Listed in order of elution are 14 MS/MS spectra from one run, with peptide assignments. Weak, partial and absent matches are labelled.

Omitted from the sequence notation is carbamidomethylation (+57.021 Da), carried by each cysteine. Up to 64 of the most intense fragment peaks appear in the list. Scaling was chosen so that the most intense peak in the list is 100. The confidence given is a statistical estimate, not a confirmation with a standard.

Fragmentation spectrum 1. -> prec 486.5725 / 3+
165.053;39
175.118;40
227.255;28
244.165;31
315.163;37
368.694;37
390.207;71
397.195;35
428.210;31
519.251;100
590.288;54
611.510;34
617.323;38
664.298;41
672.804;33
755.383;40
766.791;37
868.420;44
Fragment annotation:
* 175.118 = y1 +R
* 390.207 = y3 +SQ
* 519.251 = y4 +E
* 590.288 = y5 +A
* 672.804 = y13^2+
* 868.420 = b9
* 664.298 = y13-NH3^2+
* 368.694 = b8-H2O^2+
Peptide candidates:
- LDRPAGGSNAESQR | fairly high
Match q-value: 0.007; Stretches of unproven order: D2-N9, S12-Q13

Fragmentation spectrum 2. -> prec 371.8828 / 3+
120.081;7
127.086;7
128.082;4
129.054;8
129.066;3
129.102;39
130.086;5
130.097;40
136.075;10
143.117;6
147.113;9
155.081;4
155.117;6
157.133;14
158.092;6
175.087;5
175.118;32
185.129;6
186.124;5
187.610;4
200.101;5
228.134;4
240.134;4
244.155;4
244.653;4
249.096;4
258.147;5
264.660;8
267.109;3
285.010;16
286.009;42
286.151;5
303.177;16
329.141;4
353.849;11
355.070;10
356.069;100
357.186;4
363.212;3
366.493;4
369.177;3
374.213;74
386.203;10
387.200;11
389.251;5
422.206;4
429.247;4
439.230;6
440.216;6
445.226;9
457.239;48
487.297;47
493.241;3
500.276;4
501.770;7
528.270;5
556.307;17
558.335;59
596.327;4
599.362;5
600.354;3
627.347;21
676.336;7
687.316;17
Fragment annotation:
* 175.118 = y1 +R
* 303.177 = y2 +Q
* 374.213 = y3 +A
* 187.610 = y3^2+
* 487.297 = y4 +L
* 244.155 = y4^2+
* 558.335 = y5 +A
* 258.147 = b2 +KE
* 386.203 = b3 +Q
* 457.239 = b4 +A
* 556.307 = b5 +V
* 627.347 = b6 +A
* 158.092 = y1-NH3
* 286.151 = y2-NH3
* 357.186 = y3-NH3
* 240.134 = b2-H2O
* 369.177 = b3-NH3
* 439.230 = b4-H2O
* 440.216 = b4-NH3
* 429.247 = a4
* 157.133 = int. AL-CO
* 185.129 = int. AL
* 200.101 = int. QA
Peptide candidates:
- KEQAVALAQR | high
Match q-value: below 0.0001; Stretches of unproven order: K1-E2

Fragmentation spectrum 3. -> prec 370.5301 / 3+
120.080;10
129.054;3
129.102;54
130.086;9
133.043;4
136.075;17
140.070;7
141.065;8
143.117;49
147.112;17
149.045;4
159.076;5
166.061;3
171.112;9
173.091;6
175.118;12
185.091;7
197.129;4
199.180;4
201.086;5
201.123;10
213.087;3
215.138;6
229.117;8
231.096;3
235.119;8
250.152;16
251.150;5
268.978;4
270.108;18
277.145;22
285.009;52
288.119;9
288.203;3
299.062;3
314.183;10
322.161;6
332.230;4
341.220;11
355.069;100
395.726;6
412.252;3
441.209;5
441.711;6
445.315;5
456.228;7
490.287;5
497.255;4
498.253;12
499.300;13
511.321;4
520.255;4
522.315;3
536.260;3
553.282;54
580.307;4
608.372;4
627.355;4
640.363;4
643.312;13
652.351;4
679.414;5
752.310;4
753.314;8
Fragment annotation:
* 147.112 = y1 +K
* 332.230 = y3 +GK
* 445.315 = y4 +L
* 608.372 = y5 +Y
* 679.414 = y6 +A
* 231.096 = b2 +ET
* 129.102 = y1-H2O
* 130.086 = y1-NH3
* 395.726 = y7-H2O^2+
* 213.087 = b2-H2O
* 136.075 = imm. Y
Peptide candidates:
- ETAEAYLGKK | medium
- GLGTEVPGSHR | very low
More than one peptide fits the precursor and some of the fragments.

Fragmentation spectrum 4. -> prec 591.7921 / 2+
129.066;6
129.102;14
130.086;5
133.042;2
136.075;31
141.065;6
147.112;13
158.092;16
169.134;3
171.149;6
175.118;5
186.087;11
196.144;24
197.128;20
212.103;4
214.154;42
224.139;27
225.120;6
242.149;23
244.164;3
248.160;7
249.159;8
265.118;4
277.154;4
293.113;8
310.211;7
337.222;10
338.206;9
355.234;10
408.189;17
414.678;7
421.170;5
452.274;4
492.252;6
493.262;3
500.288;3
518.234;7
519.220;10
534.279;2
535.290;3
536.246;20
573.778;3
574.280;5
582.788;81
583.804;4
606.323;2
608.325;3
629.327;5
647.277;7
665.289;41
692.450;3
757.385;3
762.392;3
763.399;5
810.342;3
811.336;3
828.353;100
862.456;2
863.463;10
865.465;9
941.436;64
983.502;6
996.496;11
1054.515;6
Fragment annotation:
* 147.112 = y1 +K
* 248.160 = y2 +T
* 408.189 = y3 +C
* 536.246 = y4 +Q
* 665.289 = y5 +E
* 828.353 = y6 +Y
* 414.678 = y6^2+
* 941.436 = y7 +I
* 1054.515 = y8 +L
* 242.149 = b2 +QL
* 355.234 = b3 +I
* 129.102 = y1-H2O
* 130.086 = y1-NH3
* 518.234 = y4-H2O
* 519.220 = y4-NH3
* 647.277 = y5-H2O
* 810.342 = y6-H2O
* 224.139 = b2-H2O
* 225.120 = b2-NH3
* 337.222 = b3-H2O
* 338.206 = b3-NH3
* 500.288 = b4-H2O
* 629.327 = b5-H2O
* 757.385 = b6-H2O
* 214.154 = a2
* 582.788 = precursor-H2O^2+
* 249.159 = int. IY-CO
* 265.118 = int. YE-CO
* 277.154 = int. IY
* 293.113 = int. YE
* 421.170 = int. YEQ
* 133.042 = imm. C(cam)
* 136.075 = imm. Y
Peptide candidates:
- QLIYEQCTK | high
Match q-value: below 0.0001; Stretches of unproven order: none

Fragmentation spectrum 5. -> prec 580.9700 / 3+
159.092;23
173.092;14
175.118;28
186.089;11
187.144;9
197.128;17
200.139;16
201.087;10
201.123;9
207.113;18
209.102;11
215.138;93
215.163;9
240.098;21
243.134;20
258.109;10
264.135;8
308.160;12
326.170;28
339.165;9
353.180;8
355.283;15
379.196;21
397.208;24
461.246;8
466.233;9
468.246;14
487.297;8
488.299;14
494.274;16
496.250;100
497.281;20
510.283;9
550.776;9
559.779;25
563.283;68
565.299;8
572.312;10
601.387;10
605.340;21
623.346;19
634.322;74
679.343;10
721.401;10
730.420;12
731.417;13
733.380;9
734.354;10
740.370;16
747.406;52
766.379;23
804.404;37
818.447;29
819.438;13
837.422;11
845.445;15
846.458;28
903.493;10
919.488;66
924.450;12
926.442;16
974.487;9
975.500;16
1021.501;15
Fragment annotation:
* 175.118 = y1 +R
* 494.274 = y4 +TFA
* 565.299 = y5 +A
* 679.343 = y6 +N
* 766.379 = y7 +S
* 837.422 = y8 +A
* 924.450 = y9 +S
* 1021.501 = y10 +P
* 559.779 = y11^2+ +P
* 209.102 = b2 +AH
* 623.346 = b6
* 550.776 = y11-H2O^2+
* 605.340 = b6-H2O
Peptide candidates:
- AHTLLSPPSASNATFAR | high
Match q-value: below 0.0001; Stretches of unproven order: A1-H2, T3-S6, T14-A16

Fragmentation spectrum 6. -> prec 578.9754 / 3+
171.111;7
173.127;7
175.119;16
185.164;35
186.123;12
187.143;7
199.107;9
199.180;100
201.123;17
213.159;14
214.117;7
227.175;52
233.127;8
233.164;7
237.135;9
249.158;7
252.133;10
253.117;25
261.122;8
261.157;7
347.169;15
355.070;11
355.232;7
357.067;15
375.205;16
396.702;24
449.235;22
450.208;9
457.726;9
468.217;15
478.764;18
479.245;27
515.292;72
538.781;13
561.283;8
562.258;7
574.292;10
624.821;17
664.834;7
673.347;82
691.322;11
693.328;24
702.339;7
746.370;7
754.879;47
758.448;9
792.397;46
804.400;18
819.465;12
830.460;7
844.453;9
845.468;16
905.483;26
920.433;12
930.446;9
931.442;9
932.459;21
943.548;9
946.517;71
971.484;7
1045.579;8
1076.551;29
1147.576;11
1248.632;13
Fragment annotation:
* 375.205 = y3 +PMK
* 1076.551 = y9
* 538.781 = y9^2+
* 574.292 = y10^2+ +A
* 1248.632 = y11 +T
* 624.821 = y11^2+
* 673.347 = y12^2+ +P
* 449.235 = y12^3+
* 754.879 = y13^2+ +Y
* 227.175 = b2 +II
* 664.834 = y12-NH3^2+
* 746.370 = y13-NH3^2+
* 199.180 = a2
Peptide candidates:
- IIYPTAPSRPYTPMK | fairly high
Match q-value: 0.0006; Stretches of unproven order: P7-T12, P13-K15

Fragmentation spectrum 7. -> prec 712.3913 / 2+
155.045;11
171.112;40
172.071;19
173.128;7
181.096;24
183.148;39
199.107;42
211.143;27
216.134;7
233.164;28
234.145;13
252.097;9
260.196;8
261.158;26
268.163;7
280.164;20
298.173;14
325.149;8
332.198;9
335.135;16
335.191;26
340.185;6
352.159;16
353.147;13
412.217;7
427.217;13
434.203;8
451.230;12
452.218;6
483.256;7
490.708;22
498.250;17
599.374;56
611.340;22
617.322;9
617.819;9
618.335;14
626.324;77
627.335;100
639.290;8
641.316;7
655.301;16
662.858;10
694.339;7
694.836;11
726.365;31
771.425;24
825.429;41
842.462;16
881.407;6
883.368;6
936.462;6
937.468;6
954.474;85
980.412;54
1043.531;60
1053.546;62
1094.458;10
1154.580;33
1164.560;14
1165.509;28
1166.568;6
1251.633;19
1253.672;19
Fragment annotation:
* 260.196 = y2 +IK
* 599.374 = y5 +PEI
* 771.425 = y7 +GD
* 842.462 = y8 +A
* 1043.531 = y10 +SN
* 1253.672 = y12 +PL
* 627.335 = y12^2+
* 662.858 = y13^2+ +A
* 171.112 = b2 +VA
* 268.163 = b3 +P
* 825.429 = y8-NH3
* 618.335 = y12-H2O^2+
* 280.164 = int. PLS-H2O
* 298.173 = int. PLS
* 340.185 = int. PEI
* 412.217 = int. PLSN
* 483.256 = int. PLSNA
Peptide candidates:
- VAPLSNAGDPEIIK | high
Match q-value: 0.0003; Stretches of unproven order: S5-N6, G8-D9, P10-I12, I13-K14
Probable co-eluting peptide: GNPTVEVDLYTSK (2+, m/z 711.86): b2 172.071, y2 234.145, y3 335.191, y5 611.340, y6 726.365, y8 954.474, y9 1053.546

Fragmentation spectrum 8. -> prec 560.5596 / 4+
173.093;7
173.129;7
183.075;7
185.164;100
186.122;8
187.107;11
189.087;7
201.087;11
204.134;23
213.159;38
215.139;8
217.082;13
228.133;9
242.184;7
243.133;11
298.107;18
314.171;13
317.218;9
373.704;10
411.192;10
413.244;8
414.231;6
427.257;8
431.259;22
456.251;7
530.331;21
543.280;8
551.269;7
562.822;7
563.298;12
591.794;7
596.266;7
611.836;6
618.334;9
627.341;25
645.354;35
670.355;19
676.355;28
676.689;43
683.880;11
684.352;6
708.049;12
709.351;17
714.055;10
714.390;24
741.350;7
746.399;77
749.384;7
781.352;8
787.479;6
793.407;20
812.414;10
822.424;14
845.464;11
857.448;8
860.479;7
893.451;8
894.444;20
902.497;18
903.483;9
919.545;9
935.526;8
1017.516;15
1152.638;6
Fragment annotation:
* 204.134 = y2 +GK
* 317.218 = y3 +L
* 431.259 = y4 +N
* 530.331 = y5 +V
* 645.354 = y6 +D
* 746.399 = y7 +T
* 373.704 = y7^2+
* 845.464 = y8 +V
* 902.497 = y9 +G
* 1017.516 = y10 +D
* 793.407 = y15^2+
* 857.448 = y16^2+ +K
* 676.355 = y19^3+ +EAL
* 714.055 = y20^3+ +L
* 213.159 = b2 +VL
* 413.244 = b4 +EA
* 186.122 = y2-H2O
* 187.107 = y2-NH3
* 414.231 = y4-NH3
* 627.341 = y6-H2O
* 314.171 = y6-H2O^2+
* 185.164 = a2
* 173.093 = int. EA-CO
* 183.075 = int. EA-H2O
* 189.087 = int. TD-CO
* 201.087 = int. EA
* 215.139 = int. LE-CO
* 217.082 = int. TD
* 228.133 = int. NL
* 242.184 = int. LK
* 243.133 = int. LE
* 676.689 = y19^3+ isotope
* 714.390 = y20^3+ isotope
Peptide candidates:
- VLEALKPEKDVDGVTDVNLGK | high
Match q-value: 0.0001; Stretches of unproven order: E3-A4, P7-V11, G20-K21

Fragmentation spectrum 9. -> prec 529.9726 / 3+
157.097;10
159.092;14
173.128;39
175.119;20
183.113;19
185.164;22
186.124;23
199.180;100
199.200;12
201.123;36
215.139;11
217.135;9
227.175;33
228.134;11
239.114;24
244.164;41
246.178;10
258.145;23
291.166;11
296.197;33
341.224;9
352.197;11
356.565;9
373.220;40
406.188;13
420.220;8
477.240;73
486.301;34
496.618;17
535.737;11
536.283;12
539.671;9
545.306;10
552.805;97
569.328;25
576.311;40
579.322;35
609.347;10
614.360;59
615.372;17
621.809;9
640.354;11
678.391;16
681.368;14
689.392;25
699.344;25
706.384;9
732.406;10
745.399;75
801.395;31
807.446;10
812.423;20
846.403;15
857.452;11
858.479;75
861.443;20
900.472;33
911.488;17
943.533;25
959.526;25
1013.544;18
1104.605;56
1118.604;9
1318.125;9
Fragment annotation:
* 244.164 = y2 +PK
* 569.328 = y5 +PVE
* 706.384 = y6 +H
* 807.446 = y7 +T
* 1104.605 = y10 +PSL
* 552.805 = y10^2+
* 609.347 = y11^2+ +L
* 681.368 = y13^2+ +SG
* 227.175 = b2 +LI
* 296.197 = b3-H2O
* 199.180 = a2
* 258.145 = int. ISG
* 352.197 = int. LTH
* 536.283 = int. PSLTH
Peptide candidates:
- LISGLPSLTHPVEPK | high
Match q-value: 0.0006; Stretches of unproven order: S3-G4, P6-L8, P11-E13, P14-K15

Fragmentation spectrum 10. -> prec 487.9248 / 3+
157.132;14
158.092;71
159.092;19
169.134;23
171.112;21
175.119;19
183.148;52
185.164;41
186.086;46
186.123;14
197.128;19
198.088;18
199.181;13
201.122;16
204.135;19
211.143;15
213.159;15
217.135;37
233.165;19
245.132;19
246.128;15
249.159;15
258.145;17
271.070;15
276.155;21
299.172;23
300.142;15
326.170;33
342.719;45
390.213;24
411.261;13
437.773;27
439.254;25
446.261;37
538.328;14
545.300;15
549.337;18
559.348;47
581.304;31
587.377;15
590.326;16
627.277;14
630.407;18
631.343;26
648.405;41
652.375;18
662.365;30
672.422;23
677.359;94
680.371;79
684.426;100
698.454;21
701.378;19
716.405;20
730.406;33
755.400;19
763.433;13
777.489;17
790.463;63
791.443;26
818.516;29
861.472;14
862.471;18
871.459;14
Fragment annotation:
* 276.155 = y2 +EK
* 446.261 = y4 +GI
* 559.348 = y5 +L
* 672.422 = y6 +I
* 581.304 = y9^2+ +YYY
* 186.123 = b2 +GK
* 627.277 = b5 +DYY
* 258.145 = y2-H2O
Peptide candidates:
- GKDYYYILGIEK | fairly high
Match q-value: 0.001; Stretches of unproven order: G1-K2, G9-I10, E11-K12
Probable co-eluting peptide: NALSSLWGK (2+, m/z 488.27): b2 186.086, y2 204.135, b3 299.172, y3 390.213, y5 590.326, y6 677.359

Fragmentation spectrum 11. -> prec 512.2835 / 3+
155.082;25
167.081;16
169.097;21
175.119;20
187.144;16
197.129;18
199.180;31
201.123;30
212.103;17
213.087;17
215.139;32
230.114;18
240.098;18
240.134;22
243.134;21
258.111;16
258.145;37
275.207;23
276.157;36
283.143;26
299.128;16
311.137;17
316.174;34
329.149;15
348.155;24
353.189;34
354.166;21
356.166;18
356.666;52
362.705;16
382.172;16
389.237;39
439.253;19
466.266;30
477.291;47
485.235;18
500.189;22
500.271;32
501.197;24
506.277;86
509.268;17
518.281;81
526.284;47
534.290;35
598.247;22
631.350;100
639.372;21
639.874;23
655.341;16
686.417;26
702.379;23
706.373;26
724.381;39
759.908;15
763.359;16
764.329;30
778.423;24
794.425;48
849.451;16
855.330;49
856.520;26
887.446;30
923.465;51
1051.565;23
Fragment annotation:
* 276.157 = y2 +EK
* 389.237 = y3 +L
* 518.281 = y4 +E
* 794.425 = y6 +YL
* 923.465 = y7 +E
* 1051.565 = y8 +K
* 526.284 = y8^2+
* 639.372 = y10^2+ +LI
* 258.111 = b2 +QE
* 258.145 = y2-H2O
* 500.271 = y4-H2O
* 240.098 = b2-H2O
* 354.166 = b3-NH3
* 466.266 = b4-H2O
* 724.381 = b6-NH3
* 887.446 = b7-NH3
* 230.114 = a2
* 506.277 = precursor-H2O^3+
* 534.290 = int. IKEY
* 639.874 = y10^2+ isotope
Peptide candidates:
- QELIKEYLELEK | high
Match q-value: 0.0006; Stretches of unproven order: Q1-E2, Y7-L8, E11-K12

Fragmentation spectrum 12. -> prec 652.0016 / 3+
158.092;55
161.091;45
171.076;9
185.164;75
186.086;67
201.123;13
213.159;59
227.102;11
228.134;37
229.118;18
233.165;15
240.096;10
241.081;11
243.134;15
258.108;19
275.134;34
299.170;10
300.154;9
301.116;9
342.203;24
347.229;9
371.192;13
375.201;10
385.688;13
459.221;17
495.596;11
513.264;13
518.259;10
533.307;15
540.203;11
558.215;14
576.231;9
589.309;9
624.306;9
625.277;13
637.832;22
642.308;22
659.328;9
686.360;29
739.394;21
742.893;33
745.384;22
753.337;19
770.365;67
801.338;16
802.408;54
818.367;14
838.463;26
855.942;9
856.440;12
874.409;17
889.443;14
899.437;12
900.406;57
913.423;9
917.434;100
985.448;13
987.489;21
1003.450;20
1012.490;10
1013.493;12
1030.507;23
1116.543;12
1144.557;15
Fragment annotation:
* 347.229 = y3 +SLK
* 533.307 = y4 +W
* 745.384 = y6 +PD
* 802.408 = y7 +G
* 987.489 = y9 +GQ
* 1116.543 = y10 +E
* 739.394 = b7
* 838.463 = b8 +V
Peptide candidates:
- VDIKAPDVEGQGPDWSLK | fairly high
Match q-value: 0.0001; Stretches of unproven order: V1-D7, G10-Q11, P13-D14, S16-K18

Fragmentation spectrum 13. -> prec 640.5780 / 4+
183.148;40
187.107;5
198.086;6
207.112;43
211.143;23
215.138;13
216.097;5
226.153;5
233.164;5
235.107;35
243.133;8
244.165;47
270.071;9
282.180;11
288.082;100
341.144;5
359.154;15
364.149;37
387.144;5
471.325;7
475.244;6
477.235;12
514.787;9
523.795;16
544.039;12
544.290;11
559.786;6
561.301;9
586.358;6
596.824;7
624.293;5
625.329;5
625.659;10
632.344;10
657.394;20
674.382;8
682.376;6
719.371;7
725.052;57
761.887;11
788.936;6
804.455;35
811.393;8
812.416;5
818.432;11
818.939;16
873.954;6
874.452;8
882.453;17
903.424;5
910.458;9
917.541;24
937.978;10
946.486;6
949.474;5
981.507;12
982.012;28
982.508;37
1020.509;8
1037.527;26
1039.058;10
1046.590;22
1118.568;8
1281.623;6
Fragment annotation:
* 475.244 = y4
* 811.393 = y7 +QAH
* 910.458 = y8 +V
* 981.507 = y9 +A
* 1118.568 = y10 +H
* 559.786 = y10^2+
* 1281.623 = y11 +Y
* 761.887 = y13^2+ +LQ
* 818.432 = y14^2+ +L
* 882.453 = y15^2+ +Q
* 946.486 = y16^2+ +Q
* 982.012 = y17^2+ +A
* 725.052 = y19^3+ +PL
* 288.082 = b3 +DGD
* 387.144 = b4 +V
* 1037.527 = b10
* 719.371 = b20^3+
* 873.954 = y15-NH3^2+
* 937.978 = y16-NH3^2+
* 270.071 = b3-H2O
* 1020.509 = b10-NH3
* 359.154 = a4
* 282.180 = int. PLA
* 818.939 = y14^2+ isotope
* 874.452 = y15-NH3^2+ isotope
* 982.508 = y17^2+ isotope
Peptide candidates:
- DGDVPLAQQLLQYHAVQAHAQEK | high
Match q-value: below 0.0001; Stretches of unproven order: D1-D3, P5-L6, L11-Q12, Q17-H19, Q21-K23

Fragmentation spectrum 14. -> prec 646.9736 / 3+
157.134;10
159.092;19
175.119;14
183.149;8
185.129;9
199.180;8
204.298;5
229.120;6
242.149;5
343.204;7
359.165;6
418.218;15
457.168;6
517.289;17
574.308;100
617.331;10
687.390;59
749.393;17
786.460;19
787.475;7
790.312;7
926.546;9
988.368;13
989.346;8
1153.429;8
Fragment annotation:
* 175.119 = y1 +R
* 418.218 = y3 +WG
* 517.289 = y4 +V
* 574.308 = y5 +G
* 687.390 = y6 +L
* 786.460 = y7 +V
* 790.312 = b7
* 1153.429 = b10 +ESF
* 988.368 = b9-H2O
* 989.346 = b9-NH3
* 229.120 = int. DI
* 159.092 = imm. W
Peptide candidates:
- GTNECDIESFVLGVWGR | fairly high
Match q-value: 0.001; Stretches of unproven order: G1-I7, E8-F10, W15-G16

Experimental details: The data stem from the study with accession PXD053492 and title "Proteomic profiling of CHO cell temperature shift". The biological source of the sample is Cricetulus griseus. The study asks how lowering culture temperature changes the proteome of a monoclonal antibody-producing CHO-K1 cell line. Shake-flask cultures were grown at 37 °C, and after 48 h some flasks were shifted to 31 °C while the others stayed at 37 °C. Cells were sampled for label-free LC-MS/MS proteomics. Proteins were subjected to digestion with trypsin. Instrument and fragmentation method: Orbitrap Eclipse, HCD.